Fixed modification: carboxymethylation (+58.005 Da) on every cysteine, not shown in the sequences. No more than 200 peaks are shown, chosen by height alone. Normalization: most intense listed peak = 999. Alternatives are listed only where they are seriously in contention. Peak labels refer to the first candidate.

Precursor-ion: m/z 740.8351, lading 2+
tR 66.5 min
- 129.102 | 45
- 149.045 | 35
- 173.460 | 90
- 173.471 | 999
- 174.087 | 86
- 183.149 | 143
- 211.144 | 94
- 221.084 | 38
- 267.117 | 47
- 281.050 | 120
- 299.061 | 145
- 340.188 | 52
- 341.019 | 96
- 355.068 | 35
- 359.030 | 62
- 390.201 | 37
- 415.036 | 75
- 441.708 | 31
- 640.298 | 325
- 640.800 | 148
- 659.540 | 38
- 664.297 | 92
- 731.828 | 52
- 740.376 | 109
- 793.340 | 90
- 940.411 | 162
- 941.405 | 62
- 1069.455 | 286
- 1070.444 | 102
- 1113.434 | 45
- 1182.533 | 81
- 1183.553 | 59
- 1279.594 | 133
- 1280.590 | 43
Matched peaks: y3 (390.201) | y5 (664.297) | y6 (793.340) | y7 (940.411) | y8 (1069.455) | y9 (1182.533) | y10 (1279.594) | y10++ (640.298) | y1-H2O (129.102) | a2 (174.087) | precursor-H2O++ (731.828) | int(PIE) (340.188) | y10++ isotope (640.800) | y10 isotope (1280.590)
Best candidate: NSPIEFECINEK - 99%
Mods: only the fixed ones
Chemical formula: C63H97N15O24S
Measured neutral mass: 1479.656 Da

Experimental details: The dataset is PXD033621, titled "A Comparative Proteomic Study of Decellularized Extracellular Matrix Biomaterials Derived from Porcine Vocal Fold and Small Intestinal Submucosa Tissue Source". The specimen is from Sus scrofa. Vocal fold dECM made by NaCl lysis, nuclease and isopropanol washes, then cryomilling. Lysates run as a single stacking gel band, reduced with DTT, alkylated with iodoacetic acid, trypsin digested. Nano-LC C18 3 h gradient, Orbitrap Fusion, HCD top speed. Sample details: material: vocal fold; treatment: native (not decellularized). Proteolytic enzyme: trypsin. Recorded on Orbitrap Fusion.